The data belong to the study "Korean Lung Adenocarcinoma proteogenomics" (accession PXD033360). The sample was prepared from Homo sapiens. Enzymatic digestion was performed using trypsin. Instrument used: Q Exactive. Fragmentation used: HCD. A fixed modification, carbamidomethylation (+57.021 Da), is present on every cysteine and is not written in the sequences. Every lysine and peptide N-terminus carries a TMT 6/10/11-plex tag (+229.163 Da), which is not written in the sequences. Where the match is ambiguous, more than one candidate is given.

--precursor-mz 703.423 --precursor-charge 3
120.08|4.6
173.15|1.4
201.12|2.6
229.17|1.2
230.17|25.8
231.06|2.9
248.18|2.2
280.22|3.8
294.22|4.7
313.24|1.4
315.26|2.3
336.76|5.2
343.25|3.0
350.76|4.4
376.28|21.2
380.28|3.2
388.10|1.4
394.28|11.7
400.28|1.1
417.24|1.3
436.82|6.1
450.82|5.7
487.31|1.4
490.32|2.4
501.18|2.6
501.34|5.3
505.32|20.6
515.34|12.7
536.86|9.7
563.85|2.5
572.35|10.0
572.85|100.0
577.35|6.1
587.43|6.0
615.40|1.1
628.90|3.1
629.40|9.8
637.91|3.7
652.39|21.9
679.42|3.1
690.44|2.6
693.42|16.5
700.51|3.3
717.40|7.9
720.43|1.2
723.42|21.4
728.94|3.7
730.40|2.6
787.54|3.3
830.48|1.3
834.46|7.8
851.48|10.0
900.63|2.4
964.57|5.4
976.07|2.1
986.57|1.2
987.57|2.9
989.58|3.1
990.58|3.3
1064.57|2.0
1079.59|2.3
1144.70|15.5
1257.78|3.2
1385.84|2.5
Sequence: KISLEDIQAFEK (prob. 99%)
PTMs: only the fixed ones
Molecular formula: C88[13C]12H165N18[15N]3O27
Theoretical neutral mass: 2107.2497 Da
Cleavages seen: 11 of 11
Species: Homo sapiens
Measured neutral mass: 2107.247 Da
Peaks accounted for:
376.28  y1 +K
505.32  y2 +E
652.39  y3 +F
723.42  y4 +A
851.48  y5 +Q
964.57  y6 +I
1079.59  y7 +D
587.43  b1 +K
294.22  b1++
700.51  b2 +I
350.76  b2++
787.54  b3 +S
394.28  b3++
900.63  b4 +L
450.82  b4++
515.34  b5++ +E
1144.70  b6 +D
572.85  b6++
1257.78  b7 +I
629.40  b7++
1385.84  b8 +Q
693.42  b8++
728.94  b9++ +A
487.31  y2-H2O
834.46  y5-NH3
417.24  y5-H2O++
563.85  b6-H2O++
720.43  b9-NH3++
201.12  int(IS)
120.08  Imm-F
230.17  cleaved tag